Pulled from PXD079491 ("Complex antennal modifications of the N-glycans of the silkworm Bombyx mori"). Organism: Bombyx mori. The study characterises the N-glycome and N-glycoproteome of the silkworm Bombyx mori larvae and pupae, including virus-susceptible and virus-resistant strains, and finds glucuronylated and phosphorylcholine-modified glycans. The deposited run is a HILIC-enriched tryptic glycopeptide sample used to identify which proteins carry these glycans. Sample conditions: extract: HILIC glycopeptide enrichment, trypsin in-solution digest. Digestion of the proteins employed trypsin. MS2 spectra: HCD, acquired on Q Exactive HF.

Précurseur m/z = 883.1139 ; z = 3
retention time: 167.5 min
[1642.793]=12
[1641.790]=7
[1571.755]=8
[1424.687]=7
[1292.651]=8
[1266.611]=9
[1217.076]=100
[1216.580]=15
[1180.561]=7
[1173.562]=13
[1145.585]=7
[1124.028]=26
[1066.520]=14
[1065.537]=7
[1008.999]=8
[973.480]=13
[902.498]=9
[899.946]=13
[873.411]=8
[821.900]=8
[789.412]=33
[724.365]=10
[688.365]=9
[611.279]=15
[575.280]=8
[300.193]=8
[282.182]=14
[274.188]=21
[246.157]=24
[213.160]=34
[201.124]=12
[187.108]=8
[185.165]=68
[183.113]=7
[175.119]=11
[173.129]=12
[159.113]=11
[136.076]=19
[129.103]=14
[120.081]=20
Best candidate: VTVNQEYLGHDVFDQITLDADVR
Probability: 90%
Modifications: none
Molecular formula: C116H179N31O40
Error: +10.3 ppm
Cleavages seen: 10 of 22
Organism: Bombyx mori
Neutral mass: 2646.320 Da
Stretches of unproven order: V1-T2, N4-V12, D14-Q15, D19-D21
Identified fragments: [(120.081, "immonium F"), (136.076, "immonium Y"), (173.129, "a2"), (175.119, "y1"), (183.113, "b2-H2O"), (201.124, "b2"), (274.188, "y2"), (282.182, "b3-H2O"), (300.193, "b3"), (575.280, "y5"), (688.365, "y6"), (789.412, "y7"), (873.411, "b15++"), (902.498, "y8"), (1145.585, "y10"), (1292.651, "y11")]